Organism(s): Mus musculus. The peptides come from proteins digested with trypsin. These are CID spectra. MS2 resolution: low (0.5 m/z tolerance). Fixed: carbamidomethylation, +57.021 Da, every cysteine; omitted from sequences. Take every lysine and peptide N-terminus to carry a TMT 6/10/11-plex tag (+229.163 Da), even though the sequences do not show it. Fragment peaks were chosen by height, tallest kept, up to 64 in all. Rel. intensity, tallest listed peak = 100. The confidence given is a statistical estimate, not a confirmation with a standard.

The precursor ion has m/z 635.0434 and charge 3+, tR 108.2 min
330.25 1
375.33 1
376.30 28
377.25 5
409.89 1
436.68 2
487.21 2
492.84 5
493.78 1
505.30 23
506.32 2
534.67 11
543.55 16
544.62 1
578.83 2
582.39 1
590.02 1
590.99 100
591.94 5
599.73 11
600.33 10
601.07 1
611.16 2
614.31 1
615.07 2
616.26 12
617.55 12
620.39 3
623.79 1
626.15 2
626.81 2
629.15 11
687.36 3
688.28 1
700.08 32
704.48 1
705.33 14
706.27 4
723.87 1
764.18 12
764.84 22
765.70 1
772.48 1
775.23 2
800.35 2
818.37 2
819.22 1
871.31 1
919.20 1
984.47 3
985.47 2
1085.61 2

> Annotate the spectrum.
y1: 376.30
y2: 505.30
y4: 705.33
b7: 984.47
b7^2+: 492.84
b9^2+: 599.73
b11^2+: 700.08
b12^2+: 764.84
y2-H2O: 487.21
y4-H2O: 687.36
b9-H2O^2+: 590.99
b8^2+ or y8-H2O^2+: 543.55
y9^2+ or y3-H2O: 616.26
p-H2O^3+: 629.15
y1 13C: 377.25
y2 13C: 506.32
y4-H2O 13C: 688.28
y4 13C: 706.27
b7 13C: 985.47

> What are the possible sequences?
LSEIQALTLAEEK (near certain)

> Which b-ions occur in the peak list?
b7, b9, b11 and b12.

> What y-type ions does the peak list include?
y1, y2 and y4.

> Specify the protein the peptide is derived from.
Protein arginine methyltransferase NDUFAF7, mitochondrial (Ndufaf7, Q9CWG8), residues 156 to 168.